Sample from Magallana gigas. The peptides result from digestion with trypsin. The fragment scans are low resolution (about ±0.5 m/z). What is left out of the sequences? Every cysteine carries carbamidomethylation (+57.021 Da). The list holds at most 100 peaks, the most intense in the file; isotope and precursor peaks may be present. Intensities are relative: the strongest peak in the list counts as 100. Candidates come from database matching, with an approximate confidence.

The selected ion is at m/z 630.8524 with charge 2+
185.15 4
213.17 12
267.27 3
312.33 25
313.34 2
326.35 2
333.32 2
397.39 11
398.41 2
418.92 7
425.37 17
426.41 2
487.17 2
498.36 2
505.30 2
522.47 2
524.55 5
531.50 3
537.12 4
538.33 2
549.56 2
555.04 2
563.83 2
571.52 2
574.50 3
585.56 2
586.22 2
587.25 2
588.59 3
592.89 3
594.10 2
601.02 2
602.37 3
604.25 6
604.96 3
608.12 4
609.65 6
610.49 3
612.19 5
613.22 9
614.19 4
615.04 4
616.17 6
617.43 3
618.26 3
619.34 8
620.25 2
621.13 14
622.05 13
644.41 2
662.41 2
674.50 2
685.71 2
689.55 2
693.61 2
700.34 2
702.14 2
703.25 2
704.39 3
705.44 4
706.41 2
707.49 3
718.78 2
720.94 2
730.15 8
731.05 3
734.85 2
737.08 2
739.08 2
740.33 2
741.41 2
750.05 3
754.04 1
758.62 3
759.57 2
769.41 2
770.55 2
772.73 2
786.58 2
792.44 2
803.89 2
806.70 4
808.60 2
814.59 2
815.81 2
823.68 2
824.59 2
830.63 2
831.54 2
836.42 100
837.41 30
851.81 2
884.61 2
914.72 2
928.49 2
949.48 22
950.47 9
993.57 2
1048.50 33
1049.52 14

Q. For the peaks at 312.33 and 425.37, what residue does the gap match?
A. A residue mass of 113.08, that of leucine or isoleucine (L/I), matches the observed gap of 113.04.

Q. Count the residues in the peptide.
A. The peptide is 10 residues long.

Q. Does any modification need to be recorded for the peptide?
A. Negative.

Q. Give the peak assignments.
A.
836.42  y6
1048.50  y8
837.41  y6 isotope
312.33  b3
949.48  y7
425.37  b4
1049.52  y8 isotope
213.17  b2
397.39  a4
950.47  y7 isotope
418.92  y6++
185.15  a2
574.50  y9++
426.41  b4 isotope
928.49  b8

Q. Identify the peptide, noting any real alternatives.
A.
- LVVIPYNEWK (prob. 99%)

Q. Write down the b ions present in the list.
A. b2, b3, b4 and b8.

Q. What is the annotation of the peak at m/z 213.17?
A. m/z 213.17 is assigned as b2, that is, the first 2 residues (LV), charge 1+.

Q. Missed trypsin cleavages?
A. The peptide contains none.